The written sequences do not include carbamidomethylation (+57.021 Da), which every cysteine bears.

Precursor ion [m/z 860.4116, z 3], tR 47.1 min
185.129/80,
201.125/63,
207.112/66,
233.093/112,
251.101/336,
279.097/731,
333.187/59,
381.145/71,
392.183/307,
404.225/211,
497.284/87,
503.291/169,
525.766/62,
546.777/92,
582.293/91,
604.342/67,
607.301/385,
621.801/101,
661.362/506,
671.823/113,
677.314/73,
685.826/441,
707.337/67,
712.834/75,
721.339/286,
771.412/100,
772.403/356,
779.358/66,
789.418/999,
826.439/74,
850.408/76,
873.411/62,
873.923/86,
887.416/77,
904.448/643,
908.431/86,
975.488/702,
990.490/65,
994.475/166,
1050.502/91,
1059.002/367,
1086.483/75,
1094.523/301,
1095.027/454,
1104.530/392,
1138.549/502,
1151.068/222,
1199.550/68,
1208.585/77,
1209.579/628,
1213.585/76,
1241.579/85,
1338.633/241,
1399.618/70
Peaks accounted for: 185.129 = internal-LA, 201.125 = internal-TV, 251.101 = a2, 279.097 = b2, 333.187 = y3, 392.183 = b3, 404.225 = y4, 503.291 = y5, 604.342 = y6, 661.362 = y7, 677.314 = b11-NH3(2+), 685.826 = b11(2+), 712.834 = b12-NH3(2+), 721.339 = b12(2+), 873.411 = y16(2+), 887.416 = y9-NH3, 904.448 = y9, 975.488 = y10, 990.490 = b8, 994.475 = y18(2+), 1050.502 = y19-NH3(2+), 1059.002 = y19(2+), 1094.523 = y20(2+), 1095.027 = y20(2+) isotope, 1104.530 = b9, 1138.549 = y11, 1151.068 = y21(2+), 1199.550 = y22-H2O(2+), 1208.585 = y22(2+), 1209.579 = y12, 1241.579 = b10, 1338.633 = y13
Proposed peptide: YDLAEIERNHEAYAQDGTVAASR - 95%
Monoisotopic mass: 2578.2048 Da
Precursor mass error: +3.2 ppm
Matched intensity: 72%
Bonds covered: 18 of 22
From protein: Malonyl-CoA decarboxylase (HYPDE_30108, N0BAZ1)
Residues: 418-440
Measured neutral mass: 2578.213 Da
Stretches of unproven order: I6-E7, Q15-D16, A21-R23

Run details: Source species: Hyphomicrobium sp. MC8b. Protease: trypsin. Data acquired on Q Exactive HF.